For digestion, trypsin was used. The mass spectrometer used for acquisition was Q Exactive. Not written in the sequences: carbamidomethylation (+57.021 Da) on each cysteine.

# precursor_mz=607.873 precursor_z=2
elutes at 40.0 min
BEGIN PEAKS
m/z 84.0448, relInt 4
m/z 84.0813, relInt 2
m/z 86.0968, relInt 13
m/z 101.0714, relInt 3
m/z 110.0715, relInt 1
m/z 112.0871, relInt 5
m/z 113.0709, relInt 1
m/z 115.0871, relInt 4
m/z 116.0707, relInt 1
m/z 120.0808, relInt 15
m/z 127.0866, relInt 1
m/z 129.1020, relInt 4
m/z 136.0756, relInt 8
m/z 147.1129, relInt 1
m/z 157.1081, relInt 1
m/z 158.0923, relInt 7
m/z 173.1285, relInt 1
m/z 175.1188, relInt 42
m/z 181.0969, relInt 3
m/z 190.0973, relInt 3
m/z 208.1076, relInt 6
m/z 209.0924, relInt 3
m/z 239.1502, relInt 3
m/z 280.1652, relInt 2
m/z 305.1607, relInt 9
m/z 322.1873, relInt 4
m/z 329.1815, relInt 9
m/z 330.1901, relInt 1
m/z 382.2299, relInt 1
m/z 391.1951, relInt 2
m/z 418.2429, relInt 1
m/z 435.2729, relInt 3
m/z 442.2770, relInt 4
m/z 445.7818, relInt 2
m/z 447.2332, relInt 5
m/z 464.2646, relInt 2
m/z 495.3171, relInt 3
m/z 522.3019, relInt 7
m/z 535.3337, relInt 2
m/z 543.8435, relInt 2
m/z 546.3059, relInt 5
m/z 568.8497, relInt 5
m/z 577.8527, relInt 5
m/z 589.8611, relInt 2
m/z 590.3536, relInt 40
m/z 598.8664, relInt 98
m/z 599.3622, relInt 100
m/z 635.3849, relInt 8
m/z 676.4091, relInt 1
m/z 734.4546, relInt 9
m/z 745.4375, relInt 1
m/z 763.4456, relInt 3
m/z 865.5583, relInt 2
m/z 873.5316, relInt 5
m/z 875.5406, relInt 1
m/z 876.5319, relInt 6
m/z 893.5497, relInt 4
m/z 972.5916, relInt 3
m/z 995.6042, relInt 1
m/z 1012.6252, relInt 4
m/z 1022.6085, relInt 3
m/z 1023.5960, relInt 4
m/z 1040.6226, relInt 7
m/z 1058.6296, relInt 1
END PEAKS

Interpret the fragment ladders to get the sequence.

The 2+ precursor at m/z 607.873 corresponds to a neutral mass of 1213.731 Da.

y ions in order from the C-terminus, measured from water plus a proton (19.018):
y1 175.1188: +156.1010 = R
y2 322.1873: +147.0685 = F
y3 435.2729: +113.0856 = L/I
y4 522.3019: +87.0290 = S
y5 635.3849: +113.0830 = L/I
y6 734.4546: +99.0697 = V
Gap between the last y ion and the whole peptide (MH+): 480.28 = a gap, left open

b ladder, starting at 1.007 for a proton, read from the N-terminus:
b? 893.5497: +892.5424 = a gap, left open
b? 1040.6226: +147.0729 = F
Final b -> MH+ less water: 156.11 = R

Sequence with mass gaps: {480.28}VLSLFR. Mass does not tell L from I, so L stands for either.

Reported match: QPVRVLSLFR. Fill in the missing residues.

- QPVR: calculated 480.281, observed 480.28
The whole peptide comes to 1213.730 Da, against 1213.731 measured.

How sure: near certain, 99%
Annotation:
175.1188: y1
322.1873: y2
435.2729: y3
522.3019: y4
635.3849: y5
734.4546: y6
445.7818: y7 2+
495.3171: y8 2+
543.8435: y9 2+
893.5497: b8
1040.6226: b9
157.1081: y1-H2O
158.0923: y1-NH3
305.1607: y2-NH3
418.2429: y3-NH3
873.5316: y7-NH3
972.5916: y8-NH3
535.3337: y9-NH3 2+
208.1076: b2-H2O
209.0924: b2-NH3
464.2646: b4-NH3
676.4091: b6-NH3
763.4456: b7-NH3
382.2299: b7-NH3 2+
875.5406: b8-H2O
876.5319: b8-NH3
1022.6085: b9-H2O
1023.5960: b9-NH3
101.0714: a1
865.5583: a8
1012.6252: a9
598.8664: precursor-H2O 2+
599.3622: precursor-NH3 2+
84.0448: imm Q-NH3
86.0968: imm L/I
112.0871: imm R-NH3
120.0808: imm F